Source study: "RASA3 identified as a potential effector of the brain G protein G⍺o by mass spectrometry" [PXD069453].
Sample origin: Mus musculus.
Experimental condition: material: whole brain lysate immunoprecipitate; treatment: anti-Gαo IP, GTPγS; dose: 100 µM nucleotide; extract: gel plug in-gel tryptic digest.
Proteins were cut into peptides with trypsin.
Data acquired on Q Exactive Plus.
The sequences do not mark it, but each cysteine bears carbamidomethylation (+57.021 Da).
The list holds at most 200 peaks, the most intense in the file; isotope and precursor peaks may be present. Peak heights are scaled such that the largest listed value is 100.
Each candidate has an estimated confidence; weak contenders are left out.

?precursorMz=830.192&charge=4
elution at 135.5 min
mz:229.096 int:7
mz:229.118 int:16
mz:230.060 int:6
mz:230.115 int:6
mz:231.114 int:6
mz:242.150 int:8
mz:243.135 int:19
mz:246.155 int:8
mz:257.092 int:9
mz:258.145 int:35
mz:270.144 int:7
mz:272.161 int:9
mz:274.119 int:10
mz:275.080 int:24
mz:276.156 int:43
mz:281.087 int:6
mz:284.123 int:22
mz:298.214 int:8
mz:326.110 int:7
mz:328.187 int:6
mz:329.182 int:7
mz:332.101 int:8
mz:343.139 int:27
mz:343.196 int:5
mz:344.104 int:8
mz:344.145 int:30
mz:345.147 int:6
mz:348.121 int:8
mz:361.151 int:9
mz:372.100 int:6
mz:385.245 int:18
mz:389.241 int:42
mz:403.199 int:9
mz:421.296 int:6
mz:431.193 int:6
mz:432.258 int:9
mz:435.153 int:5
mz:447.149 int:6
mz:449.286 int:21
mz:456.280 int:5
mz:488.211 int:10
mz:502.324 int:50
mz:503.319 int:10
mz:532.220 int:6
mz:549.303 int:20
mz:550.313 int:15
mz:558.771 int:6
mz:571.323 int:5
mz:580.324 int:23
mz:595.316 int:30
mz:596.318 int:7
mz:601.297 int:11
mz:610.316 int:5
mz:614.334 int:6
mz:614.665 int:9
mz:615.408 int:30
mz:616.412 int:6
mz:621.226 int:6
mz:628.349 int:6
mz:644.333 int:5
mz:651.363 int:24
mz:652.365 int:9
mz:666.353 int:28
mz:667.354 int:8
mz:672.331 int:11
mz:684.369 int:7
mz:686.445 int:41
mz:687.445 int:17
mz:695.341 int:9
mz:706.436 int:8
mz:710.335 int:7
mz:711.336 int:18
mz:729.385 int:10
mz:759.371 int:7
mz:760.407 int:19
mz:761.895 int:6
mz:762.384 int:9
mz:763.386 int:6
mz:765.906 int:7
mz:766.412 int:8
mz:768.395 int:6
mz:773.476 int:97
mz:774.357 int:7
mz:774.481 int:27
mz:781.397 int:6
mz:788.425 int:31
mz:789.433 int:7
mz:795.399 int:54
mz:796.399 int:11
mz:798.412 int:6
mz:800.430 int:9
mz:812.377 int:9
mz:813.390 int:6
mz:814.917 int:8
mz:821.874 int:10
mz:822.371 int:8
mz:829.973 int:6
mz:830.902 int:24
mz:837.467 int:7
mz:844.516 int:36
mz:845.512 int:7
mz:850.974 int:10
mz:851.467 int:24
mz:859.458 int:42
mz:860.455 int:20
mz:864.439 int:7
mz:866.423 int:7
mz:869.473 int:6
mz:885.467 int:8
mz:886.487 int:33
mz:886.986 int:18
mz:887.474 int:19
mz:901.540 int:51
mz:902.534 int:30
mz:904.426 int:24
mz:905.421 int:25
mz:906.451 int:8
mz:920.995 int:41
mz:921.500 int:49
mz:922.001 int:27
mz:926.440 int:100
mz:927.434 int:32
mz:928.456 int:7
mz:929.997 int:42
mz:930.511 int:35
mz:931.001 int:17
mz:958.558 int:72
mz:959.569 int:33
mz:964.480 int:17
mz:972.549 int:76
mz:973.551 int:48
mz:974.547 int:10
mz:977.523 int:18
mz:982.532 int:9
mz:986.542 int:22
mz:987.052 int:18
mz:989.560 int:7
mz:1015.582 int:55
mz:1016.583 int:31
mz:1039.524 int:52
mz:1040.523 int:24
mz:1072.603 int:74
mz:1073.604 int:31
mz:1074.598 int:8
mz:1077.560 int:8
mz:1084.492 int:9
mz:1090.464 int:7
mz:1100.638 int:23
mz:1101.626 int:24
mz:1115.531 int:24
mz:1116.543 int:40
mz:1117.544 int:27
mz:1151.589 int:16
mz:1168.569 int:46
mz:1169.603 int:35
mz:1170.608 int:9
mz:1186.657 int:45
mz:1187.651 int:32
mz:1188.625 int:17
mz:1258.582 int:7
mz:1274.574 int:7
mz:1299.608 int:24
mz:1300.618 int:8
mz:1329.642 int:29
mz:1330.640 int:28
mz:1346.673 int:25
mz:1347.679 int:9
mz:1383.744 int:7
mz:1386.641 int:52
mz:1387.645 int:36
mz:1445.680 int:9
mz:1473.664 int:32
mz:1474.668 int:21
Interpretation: IVVHMAHALKPGEFGLASICNGGGGASALLIEK
ID confidence: 99%
PTMs: only the fixed ones; Chemical formula: C147H241N41O42S2; Monoisotopic mass: 3316.7424 Da; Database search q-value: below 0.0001; From protein: Acetyl-CoA acetyltransferase, mitochondrial (Acat1, Q8QZT1); Residues: 391-423; Stretches of unproven order: I1-H4, P11-E13, G15-L16, E32-K33
Fragment assignments: 276.156 y(2), 389.241 y(3), 502.324 y(4), 615.408 y(5), 686.445 y(6), 773.476 y(7), 844.516 y(8), 901.540 y(9), 958.558 y(10), 1015.582 y(11), 1072.603 y(12), 1186.657 y(13), 1346.673 y(14), 449.286 b(4), 580.324 b(5), 651.363 b(6), 788.425 b(7), 859.458 b(8), 972.549 b(9), 1100.638 b(10), 1383.744 b(13), 765.906 b(14)++, 850.974 b(16)++, 886.487 b(17)++, 929.997 b(18)++, 986.542 b(19)++, 768.395 b(22)+++, 258.145 y(2)-H2O, 1169.603 y(13)-NH3, 1329.642 y(14)-NH3, 885.467 y(19)-H2O++, 920.995 b(18)-H2O++, 977.523 b(19)-H2O++, 230.115 internal ASA, 242.150 internal GLA, 243.135 internal IE, 272.161 internal LAS, 275.080 internal CN, 284.123 internal PGE, 298.214 internal ALL, 329.182 internal GLAS, 332.101 internal CNG, 343.196 internal ASAL, 385.245 internal LASI, 431.193 internal PGEF, 488.211 internal PGEFG, 601.297 internal PGEFGL, 616.412 y(5) isotope, 652.365 b(6) isotope, 687.445 y(6) isotope, 766.412 b(14)++ isotope, 774.481 y(7) isotope, 789.433 b(7) isotope, 860.455 b(8) isotope, 886.986 b(17)++ isotope, 921.500 b(18)-H2O++ isotope, 922.001 b(18)-H2O++ 2nd isotope, 959.569 y(10) isotope, 973.551 b(9) isotope, 974.547 b(9) 2nd isotope, 987.052 b(19)++ isotope, 1016.583 y(11) isotope, 1073.604 y(12) isotope, 1170.608 y(13)-NH3 isotope, 1187.651 y(13) isotope, 1330.640 y(14)-NH3 isotope, 1347.679 y(14) isotope